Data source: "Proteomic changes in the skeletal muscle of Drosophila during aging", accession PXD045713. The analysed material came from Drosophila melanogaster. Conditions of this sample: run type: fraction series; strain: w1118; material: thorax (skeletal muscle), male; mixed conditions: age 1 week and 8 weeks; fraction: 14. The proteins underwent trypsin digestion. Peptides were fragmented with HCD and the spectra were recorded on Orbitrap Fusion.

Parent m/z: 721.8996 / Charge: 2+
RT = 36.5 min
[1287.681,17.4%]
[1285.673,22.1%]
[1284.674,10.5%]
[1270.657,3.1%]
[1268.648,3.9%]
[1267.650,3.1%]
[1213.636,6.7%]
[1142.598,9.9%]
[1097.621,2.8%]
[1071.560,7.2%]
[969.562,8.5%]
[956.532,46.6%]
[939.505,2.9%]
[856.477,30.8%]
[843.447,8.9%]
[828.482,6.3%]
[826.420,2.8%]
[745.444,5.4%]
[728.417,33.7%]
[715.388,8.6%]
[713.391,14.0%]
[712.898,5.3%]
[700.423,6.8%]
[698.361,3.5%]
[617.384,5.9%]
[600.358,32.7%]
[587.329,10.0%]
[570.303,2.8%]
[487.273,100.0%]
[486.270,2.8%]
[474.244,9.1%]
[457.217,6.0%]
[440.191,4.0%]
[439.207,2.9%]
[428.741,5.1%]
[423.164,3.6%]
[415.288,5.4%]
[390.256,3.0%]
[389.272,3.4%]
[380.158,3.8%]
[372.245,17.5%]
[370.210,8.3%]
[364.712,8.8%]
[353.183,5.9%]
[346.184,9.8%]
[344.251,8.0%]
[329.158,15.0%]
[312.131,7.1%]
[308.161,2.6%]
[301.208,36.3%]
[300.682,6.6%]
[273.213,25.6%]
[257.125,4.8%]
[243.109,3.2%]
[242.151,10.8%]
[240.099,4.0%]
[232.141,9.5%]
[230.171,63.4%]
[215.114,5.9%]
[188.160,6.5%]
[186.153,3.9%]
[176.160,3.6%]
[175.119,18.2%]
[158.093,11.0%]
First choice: (tmt)-AADLQQLQNGR
Certainty: firm
Modifications: a TMT 6/10/11-plex tag on the N-terminus
Formula: C57[13C]4H104N19[15N]O20
Calculated monoisotopic mass: 1441.7840 Da
Error: +0.4 ppm
Backbone bonds with an ion: 10 of 10
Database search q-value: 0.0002
Protein match: Enoyl-CoA delta isomerase 1, mitochondrial (Dmel\CG4598, Q9VL68)
Species: Drosophila melanogaster
Matched peaks: 175.119 [y1], 232.141 [y2], 346.184 [y3], 474.244 [y4], 587.329 [y5], 715.388 [y6], 843.447 [y7], 956.532 [y8], 1071.560 [y9], 1142.598 [y10], 301.208 [b1], 372.245 [b2], 487.273 [b3], 600.358 [b4], 728.417 [b5], 856.477 [b6], 969.562 [b7], 1097.621 [b8], 158.093 [y1-NH3], 215.114 [y2-NH3], 329.158 [y3-NH3], 457.217 [y4-NH3], 570.303 [y5-NH3], 698.361 [y6-NH3], 826.420 [y7-NH3], 939.505 [y8-NH3], 273.213 [a1], 344.251 [a2], 700.423 [a5], 828.482 [a6], 712.898 [parent-H2O++], 713.391 [parent-NH3++], 242.151 [int(LQ)], 243.109 [int(QN)], 257.125 [int(QQ)], 370.210 [int(LQQ)], 230.171 [intact tag]